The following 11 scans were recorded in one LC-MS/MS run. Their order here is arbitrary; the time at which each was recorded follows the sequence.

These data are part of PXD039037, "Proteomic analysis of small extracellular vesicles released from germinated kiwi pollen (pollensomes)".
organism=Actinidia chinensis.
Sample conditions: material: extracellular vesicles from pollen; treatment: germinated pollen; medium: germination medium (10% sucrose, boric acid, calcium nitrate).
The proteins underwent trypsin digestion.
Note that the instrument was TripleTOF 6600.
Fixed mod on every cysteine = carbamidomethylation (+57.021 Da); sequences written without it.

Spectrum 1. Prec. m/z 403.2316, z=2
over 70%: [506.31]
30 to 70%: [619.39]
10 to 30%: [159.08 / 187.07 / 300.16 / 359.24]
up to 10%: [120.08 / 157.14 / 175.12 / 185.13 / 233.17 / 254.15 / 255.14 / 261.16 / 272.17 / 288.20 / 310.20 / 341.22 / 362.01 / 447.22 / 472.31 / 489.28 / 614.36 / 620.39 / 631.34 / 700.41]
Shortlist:
1. DALFALR - 99%
Fragment matches:
175.12: y1 +R
288.20: y2 +L
359.24: y3 +A
506.31: y4 +F
619.39: y5 +L
310.20: y5++
187.07: b2 +DA
300.16: b3 +L
447.22: b4 +F
631.34: b6 +AL
489.28: y4-NH3
159.08: a2
272.17: a3
185.13: internal AL
233.17: internal LF-CO
261.16: internal LF
120.08: immonium F
RT (min): 33.0

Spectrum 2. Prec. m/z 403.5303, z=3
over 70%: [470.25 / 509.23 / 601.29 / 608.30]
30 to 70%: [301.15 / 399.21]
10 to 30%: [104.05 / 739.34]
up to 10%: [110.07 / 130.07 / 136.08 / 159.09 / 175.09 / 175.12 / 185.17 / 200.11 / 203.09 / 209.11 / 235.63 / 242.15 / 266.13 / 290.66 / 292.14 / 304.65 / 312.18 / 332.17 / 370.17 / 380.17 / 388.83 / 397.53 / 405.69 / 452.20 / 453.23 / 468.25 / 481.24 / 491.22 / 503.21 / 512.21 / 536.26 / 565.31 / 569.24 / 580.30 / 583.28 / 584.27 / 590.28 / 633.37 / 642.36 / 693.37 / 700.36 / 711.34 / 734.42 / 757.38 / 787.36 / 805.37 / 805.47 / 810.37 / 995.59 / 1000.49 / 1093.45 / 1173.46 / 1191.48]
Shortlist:
1. HAGWGVMASHR - 99%
Fragment matches:
175.12: y1 +R
312.18: y2 +H
399.21: y3 +S
200.11: y3++
470.25: y4 +A
235.63: y4++
601.29: y5 +M
301.15: y5++
700.36: y6 +V
757.38: y7 +G
1000.49: y9 +GW
536.26: y10++ +A
209.11: b2 +HA
266.13: b3 +G
452.20: b4 +W
509.23: b5 +G
608.30: b6 +V
304.65: b6++
739.34: b7 +M
370.17: b7++
810.37: b8 +A
405.69: b8++
453.23: y4-NH3
583.28: y5-H2O
584.27: y5-NH3
292.14: y5-H2O++
491.22: b5-H2O
590.28: b6-H2O
481.24: a5
580.30: a6
711.34: a7
397.53: precursor-H2O+++
203.09: internal MA
104.05: immonium M
110.07: immonium H
RT (min): 19.9

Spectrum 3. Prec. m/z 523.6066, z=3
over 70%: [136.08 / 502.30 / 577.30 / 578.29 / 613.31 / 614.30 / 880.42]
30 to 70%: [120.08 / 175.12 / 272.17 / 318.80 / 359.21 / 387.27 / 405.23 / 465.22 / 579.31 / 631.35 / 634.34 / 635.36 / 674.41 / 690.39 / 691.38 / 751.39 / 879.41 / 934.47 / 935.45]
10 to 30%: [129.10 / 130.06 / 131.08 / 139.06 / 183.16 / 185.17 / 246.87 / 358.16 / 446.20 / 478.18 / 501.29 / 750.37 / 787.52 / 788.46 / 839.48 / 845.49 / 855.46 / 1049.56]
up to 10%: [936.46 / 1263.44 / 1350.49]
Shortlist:
1. KGYDIIEDLYSPR - 90%
Fragment matches:
272.17: y2 +PR
359.21: y3 +S
635.36: y5 +LY
750.37: y6 +D
879.41: y7 +E
577.30: b5
690.39: b6 +I
934.47: b8 +ED
446.20: b4-H2O
136.08: immonium Y
RT (min): 34.8

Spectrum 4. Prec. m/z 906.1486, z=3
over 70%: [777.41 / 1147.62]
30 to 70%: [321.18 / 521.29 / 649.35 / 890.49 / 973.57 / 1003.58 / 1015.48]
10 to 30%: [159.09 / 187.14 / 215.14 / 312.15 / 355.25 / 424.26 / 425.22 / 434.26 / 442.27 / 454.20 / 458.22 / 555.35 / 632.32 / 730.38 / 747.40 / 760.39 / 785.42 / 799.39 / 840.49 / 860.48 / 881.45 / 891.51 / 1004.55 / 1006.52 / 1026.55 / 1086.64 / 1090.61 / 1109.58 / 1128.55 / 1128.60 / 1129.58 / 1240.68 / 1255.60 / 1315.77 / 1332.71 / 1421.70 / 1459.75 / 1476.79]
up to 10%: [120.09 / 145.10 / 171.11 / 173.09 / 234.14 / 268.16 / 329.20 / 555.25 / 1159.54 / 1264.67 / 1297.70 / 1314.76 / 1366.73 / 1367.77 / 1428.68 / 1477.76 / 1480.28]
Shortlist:
1. TAIGVLGDLADTLGSNAGSLIQQSLSSK - 99%
Fragment matches:
321.18: y3 +SSK
434.26: y4 +L
521.29: y5 +S
649.35: y6 +Q
777.41: y7 +Q
890.49: y8 +I
1003.58: y9 +L
1090.61: y10 +S
1147.62: y11 +G
1332.71: y13 +NA
1476.79: y15 +GS
173.09: b2 +TA
442.27: b5 +IGV
555.35: b6 +L
840.49: b9 +GDL
1026.55: b11 +AD
1240.68: b13 +TL
1297.70: b14 +G
632.32: y6-NH3
760.39: y7-NH3
1459.75: y15-NH3
730.38: y15-NH3++
1129.58: y23-NH3++
268.16: b3-H2O
424.26: b5-H2O
1109.58: b12-H2O
1366.73: b15-H2O
145.10: a2
215.14: internal TL
RT (min): 45.2

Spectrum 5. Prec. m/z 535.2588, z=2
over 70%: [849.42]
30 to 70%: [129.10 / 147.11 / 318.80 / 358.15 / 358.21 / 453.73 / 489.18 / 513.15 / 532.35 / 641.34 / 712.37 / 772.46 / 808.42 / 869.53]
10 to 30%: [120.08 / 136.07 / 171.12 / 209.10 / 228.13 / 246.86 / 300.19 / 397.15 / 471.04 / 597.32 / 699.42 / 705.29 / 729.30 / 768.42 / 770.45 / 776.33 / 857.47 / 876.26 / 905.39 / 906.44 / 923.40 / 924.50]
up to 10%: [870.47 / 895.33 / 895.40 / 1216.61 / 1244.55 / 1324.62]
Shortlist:
1. YGHAFEAFK - 99%
Fragment matches:
147.11: y1 +K
641.34: y5
712.37: y6 +A
849.42: y7 +H
906.44: y8 +G
453.73: y8++
358.15: b3 +YGH
705.29: b6 +AFE
776.33: b7 +A
923.40: b8 +F
905.39: b8-H2O
209.10: internal HA
120.08: immonium F
136.07: immonium Y
RT (min): 24.3

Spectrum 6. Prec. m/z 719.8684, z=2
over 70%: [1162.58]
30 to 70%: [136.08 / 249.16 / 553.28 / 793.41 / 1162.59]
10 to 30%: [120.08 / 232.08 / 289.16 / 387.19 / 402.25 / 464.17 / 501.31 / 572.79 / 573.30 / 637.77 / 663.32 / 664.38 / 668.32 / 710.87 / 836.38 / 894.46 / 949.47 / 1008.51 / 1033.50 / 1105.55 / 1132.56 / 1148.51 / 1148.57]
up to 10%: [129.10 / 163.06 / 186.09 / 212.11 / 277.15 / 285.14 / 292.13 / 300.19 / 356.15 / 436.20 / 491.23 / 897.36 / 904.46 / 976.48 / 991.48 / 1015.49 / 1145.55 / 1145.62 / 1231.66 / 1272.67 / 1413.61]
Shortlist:
1. LYGPNTEYVINR - 99%
Fragment matches:
289.16: y2 +NR
402.25: y3 +I
501.31: y4 +V
664.38: y5 +Y
793.41: y6 +E
894.46: y7 +T
1008.51: y8 +N
1105.55: y9 +P
553.28: y9++
1162.59: y10 +G
663.32: y11++ +Y
277.15: b2 +LY
991.48: y8-NH3
1145.55: y10-NH3
572.79: y10-H2O++
1132.56: b10-H2O
249.16: a2
710.87: precursor-H2O++
136.08: immonium Y
RT (min): 28.1

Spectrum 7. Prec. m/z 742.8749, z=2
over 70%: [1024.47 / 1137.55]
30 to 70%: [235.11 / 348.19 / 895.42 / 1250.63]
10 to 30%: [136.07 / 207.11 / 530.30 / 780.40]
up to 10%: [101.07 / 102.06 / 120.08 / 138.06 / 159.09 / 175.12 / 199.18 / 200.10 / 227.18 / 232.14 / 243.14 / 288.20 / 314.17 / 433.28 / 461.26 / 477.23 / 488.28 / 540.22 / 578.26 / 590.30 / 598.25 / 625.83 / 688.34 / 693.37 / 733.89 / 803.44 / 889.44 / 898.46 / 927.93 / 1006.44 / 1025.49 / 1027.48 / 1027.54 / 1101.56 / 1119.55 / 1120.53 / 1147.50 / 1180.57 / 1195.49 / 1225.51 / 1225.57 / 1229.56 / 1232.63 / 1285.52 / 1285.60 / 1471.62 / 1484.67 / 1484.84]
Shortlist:
1. AYILEDSYNQLR - 99%
Fragment matches:
175.12: y1 +R
288.20: y2 +L
530.30: y4 +NQ
693.37: y5 +Y
780.40: y6 +S
895.42: y7 +D
1024.47: y8 +E
1137.55: y9 +L
1250.63: y10 +I
625.83: y10++
235.11: b2 +AY
348.19: b3 +I
1119.55: y9-H2O
1120.53: y9-NH3
1232.63: y10-H2O
207.11: a2
227.18: internal IL
101.07: immonium Q
136.07: immonium Y
RT (min): 31.6

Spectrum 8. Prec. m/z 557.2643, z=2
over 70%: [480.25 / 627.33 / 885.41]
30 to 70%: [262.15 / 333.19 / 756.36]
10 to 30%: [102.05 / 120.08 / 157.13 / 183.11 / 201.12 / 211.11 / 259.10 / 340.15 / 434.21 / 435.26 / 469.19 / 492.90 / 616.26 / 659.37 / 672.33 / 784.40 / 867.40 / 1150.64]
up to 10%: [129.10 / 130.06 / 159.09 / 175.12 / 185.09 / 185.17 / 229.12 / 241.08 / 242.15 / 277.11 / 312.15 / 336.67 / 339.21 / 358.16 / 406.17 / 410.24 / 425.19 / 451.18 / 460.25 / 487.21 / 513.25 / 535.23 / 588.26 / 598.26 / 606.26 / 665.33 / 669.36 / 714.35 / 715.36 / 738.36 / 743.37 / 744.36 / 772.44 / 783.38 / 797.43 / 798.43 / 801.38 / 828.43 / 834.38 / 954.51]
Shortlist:
1. EVEEFFASR - 99%
Fragment matches:
175.12: y1 +R
262.15: y2 +S
333.19: y3 +A
480.25: y4 +F
627.33: y5 +F
756.36: y6 +E
885.41: y7 +E
229.12: b2 +EV
358.16: b3 +E
487.21: b4 +E
738.36: y6-H2O
867.40: y7-H2O
434.21: y7-H2O++
211.11: b2-H2O
340.15: b3-H2O
469.19: b4-H2O
616.26: b5-H2O
834.38: b7-H2O
102.05: a1
201.12: a2
120.08: immonium F
RT (min): 29.2

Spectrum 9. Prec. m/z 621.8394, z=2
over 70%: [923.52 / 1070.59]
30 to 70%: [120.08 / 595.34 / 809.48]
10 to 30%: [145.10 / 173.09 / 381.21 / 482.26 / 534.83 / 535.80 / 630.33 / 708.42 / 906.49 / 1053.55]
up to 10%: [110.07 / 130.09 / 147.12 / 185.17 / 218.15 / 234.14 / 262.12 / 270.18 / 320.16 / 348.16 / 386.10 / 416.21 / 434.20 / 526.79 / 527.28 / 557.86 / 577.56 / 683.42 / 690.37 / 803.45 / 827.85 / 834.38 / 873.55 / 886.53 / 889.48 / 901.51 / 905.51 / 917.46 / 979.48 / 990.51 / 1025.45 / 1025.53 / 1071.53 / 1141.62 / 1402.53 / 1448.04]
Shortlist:
1. TAFNTLLTYAK - 99%
Fragment matches:
147.12: y1 +K
218.15: y2 +A
381.21: y3 +Y
482.26: y4 +T
595.34: y5 +L
708.42: y6 +L
809.48: y7 +T
923.52: y8 +N
1070.59: y9 +F
535.80: y9++
1141.62: y10 +A
173.09: b2 +TA
320.16: b3 +F
434.20: b4 +N
1025.53: b9
905.51: y8-H2O
906.49: y8-NH3
1053.55: y9-NH3
526.79: y9-H2O++
527.28: y9-NH3++
630.33: b6-H2O
145.10: a2
262.12: internal FN
120.08: immonium F
RT (min): 35.3

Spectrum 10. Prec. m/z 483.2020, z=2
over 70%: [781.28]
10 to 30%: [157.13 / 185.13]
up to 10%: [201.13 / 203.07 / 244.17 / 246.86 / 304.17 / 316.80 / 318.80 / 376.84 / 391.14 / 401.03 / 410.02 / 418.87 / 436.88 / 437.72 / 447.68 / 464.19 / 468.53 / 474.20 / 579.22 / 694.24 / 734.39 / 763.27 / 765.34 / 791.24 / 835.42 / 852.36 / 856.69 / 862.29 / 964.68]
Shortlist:
1. ALSDDCER - 99%
Fragment matches:
304.17: y2 +ER
464.19: y3 +C
579.22: y4 +D
694.24: y5 +D
781.28: y6 +S
391.14: y6++
447.68: y7++ +L
185.13: b2 +AL
763.27: y6-H2O
157.13: a2
244.17: a3
474.20: precursor-H2O++
203.07: internal SD
RT (min): 13.3

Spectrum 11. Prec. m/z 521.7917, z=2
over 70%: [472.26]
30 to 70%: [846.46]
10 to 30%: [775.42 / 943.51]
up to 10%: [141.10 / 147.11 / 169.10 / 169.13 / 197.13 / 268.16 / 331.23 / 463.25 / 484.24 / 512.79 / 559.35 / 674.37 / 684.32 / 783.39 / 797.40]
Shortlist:
1. VPATDVEALK - 99%
Fragment matches:
147.11: y1 +K
331.23: y3 +AL
559.35: y5 +VE
674.37: y6 +D
775.42: y7 +T
846.46: y8 +A
943.51: y9 +P
472.26: y9++
197.13: b2 +VP
268.16: b3 +A
484.24: b5 +TD
783.39: b8 +VEA
463.25: y9-H2O++
169.13: a2
512.79: precursor-H2O++
141.10: internal PA-CO
169.10: internal PA
RT (min): 23.6